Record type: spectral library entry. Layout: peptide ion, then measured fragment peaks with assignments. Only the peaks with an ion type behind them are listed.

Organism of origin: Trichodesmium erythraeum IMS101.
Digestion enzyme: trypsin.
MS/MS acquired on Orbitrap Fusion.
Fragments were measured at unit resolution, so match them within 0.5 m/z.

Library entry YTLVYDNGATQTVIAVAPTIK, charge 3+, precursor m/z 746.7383
812.49/100 "y8"
458.23/91 "y4"
699.39/79 "y7"
360.13/48 "b3-H2O"
628.40/43 "y6"
247.07/41 "b2-H2O"
529.32/37 "y5"
459.23/32 "y4 iso1"
136.07/31 "immonium Y"
440.22/28 "y4-H2O"
1012.55/27 "y10"
911.50/26 "y9"
361.16/25 "y3"
147.12/24 "y1"
265.10/21 "b2"
477.18/21 "b4"
846.38/19 "b16-H2O++"
260.23/19 "y2"
622.29/19 "b5-H2O"
378.16/18 "b3"
655.30/17 "b12-H2O++"
1013.56/16 "y10 iso1"
449.20/15 "a4"
755.36/14 "b6"
1309.56/14 "b12-H2O"
343.22/14 "y3-H2O"
1310.56/14 "b12-H2O iso1"
How sure: almost certain

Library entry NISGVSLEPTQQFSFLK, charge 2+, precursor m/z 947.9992
1095.58/100 "y9"
200.15/82 "a2"
228.07/55 "b2"
1096.52/52 "y9 iso1"
1424.66/26 "y12"
354.15/22 "b4-H2O"
1224.54/20 "y10"
641.28/18 "y5"
1425.68/17 "y12 iso1"
769.35/17 "y6"
1225.60/15 "y10 iso1"
494.26/15 "y4"
897.45/15 "y7 or b9"
315.16/14 "b3"
558.30/14 "b6"
443.22/14 "a5"
1078.47/13 "y9-NH3"
540.31/12 "b6-H2O"
297.12/12 "b3-H2O"
372.12/11 "b4"
1337.66/11 "y11"
454.24/11 "b5-NH3"
752.35/11 "y6-NH3"
471.20/11 "b5"
407.25/10 "y3"
How sure: almost certain

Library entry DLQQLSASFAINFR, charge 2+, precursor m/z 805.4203
1012.48/100 "y9"
1013.45/44 "y9 iso1"
1125.59/43 "y10"
854.42/37 "y7"
925.47/31 "y8"
201.10/30 "a2"
1126.54/24 "y10 iso1"
1253.62/23 "y11"
357.15/22 "b3"
767.37/19 "y6"
229.13/18 "b2"
436.23/17 "y3"
926.43/14 "y8 iso1"
549.25/13 "y4"
175.11/12 "y1"
855.43/12 "y7 iso1"
1254.60/11 "y11 iso1"
620.34/10 "y5"
419.18/8 "y3-NH3"
322.18/8 "y2"
1236.55/8 "y11-NH3"
485.20/8 "b4"
598.32/7 "b5"
339.15/7 "b3-H2O"
768.37/6 "y6 iso1"
1235.60/6 "y11-H2O"
581.29/5 "b5-NH3"
738.29/5 "b7-H2O"
550.35/5 "y4 iso1"
532.25/5 "y4-NH3"
1237.64/4 "y11-NH3 iso1"
358.25/4 "b3 iso1"
468.20/4 "b4-NH3"
How sure: almost certain

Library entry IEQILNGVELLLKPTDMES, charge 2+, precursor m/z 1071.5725
371.16/100 "b3"
807.32/57 "y7"
679.23/47 "y6"
243.17/38 "b2"
484.23/31 "b4"
680.28/24 "y6 iso1"
808.33/21 "y7 iso1"
372.23/18 "b3 iso1"
215.15/16 "a2"
353.18/14 "b3-H2O"
466.24/14 "b4-H2O"
920.43/14 "y8"
456.26/12 "a4"
1275.60/12 "y11"
694.37/11 "b6-NH3"
751.34/11 "b7-NH3"
597.34/11 "b5"
580.27/10 "b5-NH3"
1033.49/9 "y9"
How sure: almost certain